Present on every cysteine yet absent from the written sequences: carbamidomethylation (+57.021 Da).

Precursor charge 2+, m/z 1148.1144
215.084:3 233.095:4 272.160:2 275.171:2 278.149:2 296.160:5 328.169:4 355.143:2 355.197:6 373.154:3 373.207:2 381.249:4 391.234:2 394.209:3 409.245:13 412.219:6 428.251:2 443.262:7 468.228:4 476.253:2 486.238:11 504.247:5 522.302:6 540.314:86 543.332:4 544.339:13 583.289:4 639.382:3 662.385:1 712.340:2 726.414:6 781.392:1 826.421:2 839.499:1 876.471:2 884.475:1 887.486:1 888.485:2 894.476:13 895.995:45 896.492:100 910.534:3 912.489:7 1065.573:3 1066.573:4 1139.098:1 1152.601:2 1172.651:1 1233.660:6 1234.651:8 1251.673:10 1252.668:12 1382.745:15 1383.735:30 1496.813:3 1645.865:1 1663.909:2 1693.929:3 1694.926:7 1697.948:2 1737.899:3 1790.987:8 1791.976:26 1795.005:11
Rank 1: MTLGTPPTLPNFN(deam)ALSVPPAGAK
Estimated confidence: 65%
Not ruled out: MTLGTPPTLPN(deam)FNALSVPPAGAK [15%]; MTLGTPPTLPNFNALSVPPAGAK as its M+1 isotope [10%]
From protein: SCY1-like protein 2 (SCYL2, Q6P3W7) | Location: 806-828 | Precursor neutral mass: 2294.214 Da
Peaks accounted for (best match):
896.492: y18^2+
540.314: y6
1383.735: y14
1791.976: y18
409.245: internal-PPTL
894.476: b9-H2O
486.238: b5-H2O
1694.926: y17
443.262: y5
912.489: b9
726.414: y8
296.160: internal-TPP
504.247: b5
583.289: b6-H2O
233.095: b2
328.169: b3-H2O
394.209: internal-PPAGA
215.084: b2-H2O
1496.813: y15
639.382: y7
1737.899: b17-H2O
910.534: y10
272.160: internal-TLG
275.171: y3
373.207: internal-TLGT
476.253: a5
278.149: internal-TPP-H2O
781.392: b8-H2O
1139.098: precursor-H2O^2+
839.499: y9
1172.651: y12
887.486: y18-H2O^2+

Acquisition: The sample analysed here came from Homo sapiens. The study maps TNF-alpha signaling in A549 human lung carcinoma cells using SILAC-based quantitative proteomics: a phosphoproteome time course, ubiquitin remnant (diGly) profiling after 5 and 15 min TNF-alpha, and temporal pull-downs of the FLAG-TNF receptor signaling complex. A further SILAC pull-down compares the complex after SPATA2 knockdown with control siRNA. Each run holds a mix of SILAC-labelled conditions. Experimental condition: strain: A549; material: cells; treatment: TNF-alpha; extract: FLAG-TNF receptor complex pull-down, in-gel digestion; method: SILAC labelling; fraction: 3. Proteins were cut into peptides with trypsin. Acquired with HCD fragmentation.